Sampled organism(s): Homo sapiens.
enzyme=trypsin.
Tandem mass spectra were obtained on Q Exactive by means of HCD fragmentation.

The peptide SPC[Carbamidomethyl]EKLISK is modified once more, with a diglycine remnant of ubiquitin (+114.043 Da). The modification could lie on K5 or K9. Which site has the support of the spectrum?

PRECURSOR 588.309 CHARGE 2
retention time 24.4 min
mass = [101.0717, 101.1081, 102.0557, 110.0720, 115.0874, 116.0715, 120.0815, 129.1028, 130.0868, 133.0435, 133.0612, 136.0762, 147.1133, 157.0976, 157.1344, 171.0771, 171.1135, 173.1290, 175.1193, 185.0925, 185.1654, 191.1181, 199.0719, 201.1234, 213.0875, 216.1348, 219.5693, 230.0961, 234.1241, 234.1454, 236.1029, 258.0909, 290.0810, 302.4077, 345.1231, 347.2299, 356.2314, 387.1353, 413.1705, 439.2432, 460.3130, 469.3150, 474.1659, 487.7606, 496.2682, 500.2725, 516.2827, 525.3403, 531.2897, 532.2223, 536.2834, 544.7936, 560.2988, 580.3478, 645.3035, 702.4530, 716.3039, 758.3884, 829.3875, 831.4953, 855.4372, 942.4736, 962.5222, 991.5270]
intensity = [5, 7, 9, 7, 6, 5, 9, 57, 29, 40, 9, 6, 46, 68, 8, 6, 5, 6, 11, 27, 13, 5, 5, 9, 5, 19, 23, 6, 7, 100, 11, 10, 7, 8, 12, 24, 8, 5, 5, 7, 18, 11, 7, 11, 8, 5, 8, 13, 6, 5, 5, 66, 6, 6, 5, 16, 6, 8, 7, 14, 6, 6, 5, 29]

The assignment to K5 agrees with y1 at 147.1133, y2 at 234.1454 and y3 at 347.2299, while the assignment to K9 does not. Localized to K5: SPC[Carbamidomethyl]EK[GG]LISK.

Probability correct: 99%
Identified fragments: 147.1133 -> y1, 234.1454 -> y2, 347.2299 -> y3, 460.3130 -> y4, 702.4530 -> y5, 831.4953 -> y6, 991.5270 -> y7, 496.2682 -> y7^2+, 544.7936 -> y8^2+, 185.0925 -> b2, 345.1231 -> b3, 474.1659 -> b4, 716.3039 -> b5, 829.3875 -> b6, 942.4736 -> b7, 129.1028 -> y1-H2O, 130.0868 -> y1-NH3, 216.1348 -> y2-H2O, 536.2834 -> y8-NH3^2+, 157.0976 -> a2, 173.1290 -> internal IS-CO, 201.1234 -> internal IS, 230.0961 -> internal PC[Carbamidomethyl]-CO, 258.0909 -> internal PC[Carbamidomethyl], 290.0810 -> internal C[Carbamidomethyl]E, 356.2314 -> internal K[GG]L, 387.1353 -> internal PC[Carbamidomethyl]E, 469.3150 -> internal K[GG]LI, 532.2223 -> internal C[Carbamidomethyl]EK[GG], 645.3035 -> internal C[Carbamidomethyl]EK[GG]L, 855.4372 -> internal PC[Carbamidomethyl]EK[GG]LI, 101.1081 -> immonium K, 102.0557 -> immonium E, 133.0435 -> immonium C(cam)